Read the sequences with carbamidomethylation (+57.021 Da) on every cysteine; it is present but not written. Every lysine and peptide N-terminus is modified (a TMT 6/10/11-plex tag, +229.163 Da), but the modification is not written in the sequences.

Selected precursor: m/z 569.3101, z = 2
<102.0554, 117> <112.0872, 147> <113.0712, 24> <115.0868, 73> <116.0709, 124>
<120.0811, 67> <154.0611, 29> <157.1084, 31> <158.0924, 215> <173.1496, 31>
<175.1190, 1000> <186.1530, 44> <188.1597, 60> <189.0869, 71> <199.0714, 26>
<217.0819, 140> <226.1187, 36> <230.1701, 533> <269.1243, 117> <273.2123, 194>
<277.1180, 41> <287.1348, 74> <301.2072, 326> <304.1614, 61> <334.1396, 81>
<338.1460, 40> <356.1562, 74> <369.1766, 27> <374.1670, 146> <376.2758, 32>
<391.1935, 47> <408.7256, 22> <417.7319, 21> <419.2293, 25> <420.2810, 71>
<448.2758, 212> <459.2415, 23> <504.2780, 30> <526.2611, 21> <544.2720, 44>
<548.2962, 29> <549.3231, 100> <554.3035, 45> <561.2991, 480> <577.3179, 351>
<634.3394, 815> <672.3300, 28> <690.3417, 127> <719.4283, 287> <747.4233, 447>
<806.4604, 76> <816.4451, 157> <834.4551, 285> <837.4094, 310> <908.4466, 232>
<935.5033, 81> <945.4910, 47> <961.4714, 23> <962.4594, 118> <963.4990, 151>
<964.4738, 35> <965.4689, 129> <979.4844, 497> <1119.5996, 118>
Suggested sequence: AFEGLSER - 0.99
Modified residues: only the fixed ones
Precursor mass error: +2.4 ppm
Explained intensity: 78%
Bond coverage: 7 of 7
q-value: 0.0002
Neutral mass: 1136.606 Da
Stretches of unproven order: none
Assignments: y(1)+ 175.12; b(4)+ 634.34; tag ion 230.17; y(5)+ 561.30; b(5)+ 747.42; b(3)+ 577.32; b(1)+ 301.21; y(7)+ 837.41; a(5)+ 719.43; b(6)+ 834.46; y(1)-NH3+ 158.09; b(2)+ 448.28; a(1)+ 273.21; b(6)-H2O+ 816.45; b(7)+ 963.50; immonium R-NH3 112.09; y(3)-NH3+ 374.17; int. SE 217.08; y(6)+ 690.34; immonium E 102.06; a(3)+ 549.32; int. FEG 334.14; a(7)+ 935.50; a(6)+ 806.46; y(2)-NH3+ 287.13; int. SE-CO 189.09; a(2)+ 420.28; immonium F 120.08; y(2)+ 304.16; b(7)-H2O+ 945.49; y(3)+ 391.19; y(5)-NH3+ 544.27; int. FE 277.12; y(1)-H2O+ 157.11; y(4)+ 504.28; y(6)-H2O+ 672.33; int. SE-H2O 199.07

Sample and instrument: organism=Staphylococcus aureus. enzyme=trypsin. For these measurements the instrument was Q Exactive.